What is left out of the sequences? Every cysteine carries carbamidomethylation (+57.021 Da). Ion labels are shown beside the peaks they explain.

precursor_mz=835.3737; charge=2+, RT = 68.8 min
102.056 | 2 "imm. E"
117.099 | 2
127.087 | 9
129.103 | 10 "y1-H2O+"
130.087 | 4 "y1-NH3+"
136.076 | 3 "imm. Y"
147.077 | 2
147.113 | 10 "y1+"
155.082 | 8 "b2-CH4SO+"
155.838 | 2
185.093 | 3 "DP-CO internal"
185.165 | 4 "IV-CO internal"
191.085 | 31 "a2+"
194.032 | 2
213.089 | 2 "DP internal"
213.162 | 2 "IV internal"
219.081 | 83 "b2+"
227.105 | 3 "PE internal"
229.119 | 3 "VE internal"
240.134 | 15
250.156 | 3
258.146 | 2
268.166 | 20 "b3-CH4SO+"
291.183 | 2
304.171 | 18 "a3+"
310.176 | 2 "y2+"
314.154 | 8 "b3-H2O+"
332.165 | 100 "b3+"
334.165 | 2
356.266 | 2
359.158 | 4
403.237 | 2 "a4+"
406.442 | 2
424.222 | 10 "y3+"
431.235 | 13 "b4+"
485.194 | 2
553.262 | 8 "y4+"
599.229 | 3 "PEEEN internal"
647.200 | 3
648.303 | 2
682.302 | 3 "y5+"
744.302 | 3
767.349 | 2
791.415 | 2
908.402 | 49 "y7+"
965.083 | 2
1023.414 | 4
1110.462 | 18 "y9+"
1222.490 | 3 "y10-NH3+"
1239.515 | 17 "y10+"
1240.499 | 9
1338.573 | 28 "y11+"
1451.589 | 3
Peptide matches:
#1 M[Oxidation]AIVESDPEEENYK [almost certain, 99%]
Mods: oxidation on M1
Molecular formula: C70H108N16O29S
Theoretical neutral mass: 1668.7189 Da
Matched intensity: 85%
Backbone bonds with an ion: 10 of 13
Order not shown by the fragments: M1-A2, S6-D7, P8-E9

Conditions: Species sampled: Homo sapiens. Sample details: method: Q Exactive, LC-MS/MS. The proteins underwent trypsin digestion. Fragmented by HCD.